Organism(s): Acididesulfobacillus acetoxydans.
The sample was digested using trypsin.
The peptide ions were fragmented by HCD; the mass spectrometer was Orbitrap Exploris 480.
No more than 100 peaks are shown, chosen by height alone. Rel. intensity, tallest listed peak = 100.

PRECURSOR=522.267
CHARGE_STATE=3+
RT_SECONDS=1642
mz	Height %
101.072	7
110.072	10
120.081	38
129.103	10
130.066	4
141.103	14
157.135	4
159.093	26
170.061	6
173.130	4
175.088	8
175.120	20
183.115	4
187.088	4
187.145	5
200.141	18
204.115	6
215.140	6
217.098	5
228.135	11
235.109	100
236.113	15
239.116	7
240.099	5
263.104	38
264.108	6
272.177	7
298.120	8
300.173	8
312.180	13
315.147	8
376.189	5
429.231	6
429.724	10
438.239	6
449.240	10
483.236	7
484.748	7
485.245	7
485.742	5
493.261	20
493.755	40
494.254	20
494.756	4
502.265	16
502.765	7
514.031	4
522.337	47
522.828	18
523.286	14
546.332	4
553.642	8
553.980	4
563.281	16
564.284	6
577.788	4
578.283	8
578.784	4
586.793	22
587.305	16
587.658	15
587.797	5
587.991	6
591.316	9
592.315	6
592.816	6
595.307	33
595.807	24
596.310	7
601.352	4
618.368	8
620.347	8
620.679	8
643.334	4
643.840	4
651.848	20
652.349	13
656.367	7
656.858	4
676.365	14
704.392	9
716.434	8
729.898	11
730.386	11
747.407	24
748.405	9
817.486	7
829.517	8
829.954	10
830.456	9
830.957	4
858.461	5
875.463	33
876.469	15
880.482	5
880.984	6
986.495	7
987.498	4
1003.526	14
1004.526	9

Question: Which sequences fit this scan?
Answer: DFLWQQALNHHR (0.99)

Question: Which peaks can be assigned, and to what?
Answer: 175.120 = y1, 312.180 = y2, 449.240 = y3, 563.281 = y4, 676.365 = y5, 747.407 = y6, 875.463 = y7, 438.239 = y7^2+, 1003.526 = y8, 502.265 = y8^2+, 595.307 = y9^2+, 651.848 = y10^2+, 263.104 = b2, 376.189 = b3, 730.386 = y6-NH3, 429.724 = y7-NH3^2+, 986.495 = y8-NH3, 493.755 = y8-NH3^2+, 586.793 = y9-NH3^2+, 643.334 = y10-NH3^2+, 235.109 = a2, 200.141 = internal LN-CO, 228.135 = internal LN, 272.177 = internal LW-CO, 300.173 = internal LW, 315.147 = internal WQ, 101.072 = imm. Q, 110.072 = imm. H, 120.081 = imm. F, 159.093 = imm. W, 236.113 = a2 13C, 264.108 = b2 13C, 494.254 = y8-NH3^2+ 13C, 494.756 = y8-NH3^2+ 13C2, 502.765 = y8^2+ 13C, 564.284 = y4 13C, 595.807 = y9^2+ 13C, 596.310 = y9^2+ 13C2, 643.840 = y10-NH3^2+ 13C, 652.349 = y10^2+ 13C, 748.405 = y6 13C, 876.469 = y7 13C, 987.498 = y8-NH3 13C, 1004.526 = y8 13C

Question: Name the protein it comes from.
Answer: FmdE, Molybdenum formylmethanofuran dehydrogenase operon (DEACI_0589, A0A8S0VVQ2), residues 165 to 176.

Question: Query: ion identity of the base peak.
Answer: m/z 235.109 is due to a2, that is, the first 2 residues (DF), charge 1+, minus CO.